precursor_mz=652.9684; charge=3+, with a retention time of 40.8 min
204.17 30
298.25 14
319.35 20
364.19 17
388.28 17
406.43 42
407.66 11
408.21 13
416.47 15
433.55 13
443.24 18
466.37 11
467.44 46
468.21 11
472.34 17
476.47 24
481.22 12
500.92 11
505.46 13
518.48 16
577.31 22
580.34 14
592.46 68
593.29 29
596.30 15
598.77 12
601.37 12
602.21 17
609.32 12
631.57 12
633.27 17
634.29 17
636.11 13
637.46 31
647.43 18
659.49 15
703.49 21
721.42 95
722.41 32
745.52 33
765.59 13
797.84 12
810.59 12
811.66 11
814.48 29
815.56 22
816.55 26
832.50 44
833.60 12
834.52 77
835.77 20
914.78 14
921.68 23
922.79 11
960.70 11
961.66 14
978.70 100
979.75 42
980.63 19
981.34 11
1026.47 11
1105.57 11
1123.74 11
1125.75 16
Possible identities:
* SSKPSGSNSFGSIEWSDGK (confidence 0.99)
Modified residues: none
Formula: C83H125N23O32
Precursor mass error: -1.4 ppm
Matched intensity: 55%
Backbone bonds with an ion: 11 of 18
Neutral mass: 1955.883 Da
Peptide ends: one end was not made by the enzyme
Peaks accounted for:
204.17 30 y2
298.25 14 ?
319.35 20 y3
364.19 17 ?
388.28 17 y4-H2O
406.43 42 y4
407.66 11 ?
408.21 13 ?
416.47 15 ?
433.55 13 ?
443.24 18 ?
466.37 11 ?
467.44 46 ?
468.21 11 ?
472.34 17 ?
476.47 24 ?
481.22 12 ?
500.92 11 ?
505.46 13 ?
518.48 16 ?
577.31 22 ?
580.34 14 ?
592.46 68 y5
593.29 29 y5+i
596.30 15 ?
598.77 12 ?
601.37 12 ?
602.21 17 ?
609.32 12 ?
631.57 12 b7
633.27 17 ?
634.29 17 ?
636.11 13 ?
637.46 31 ?
647.43 18 precursor-H2O³⁺
659.49 15 ?
703.49 21 y6-H2O
721.42 95 y6
722.41 32 y6+i
745.52 33 b8
765.59 13 ?
797.84 12 ?
810.59 12 ?
811.66 11 ?
814.48 29 ?
815.56 22 ?
816.55 26 y7-H2O
832.50 44 b9
833.60 12 b9+i
834.52 77 y7
835.77 20 ?
914.78 14 ?
921.68 23 y8
922.79 11 y8+i
960.70 11 ?
961.66 14 b10-H2O or y9-NH3
978.70 100 y9
979.75 42 y9+i
980.63 19 ?
981.34 11 ?
1026.47 11 ?
1105.57 11 ?
1123.74 11 b12
1125.75 16 y10

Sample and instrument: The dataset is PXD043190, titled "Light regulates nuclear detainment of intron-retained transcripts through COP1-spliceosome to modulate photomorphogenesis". Organism of origin: Arabidopsis thaliana. Sample details: genotype: DCS4 overexpression (Flag tag); treatment: immunoprecipitation bait DCS4 (Flag tag). Proteins were proteolysed with trypsin. Spectra were acquired by HCD fragmentation; the instrument was Orbitrap Fusion. MS2 resolution: low (0.5 m/z tolerance).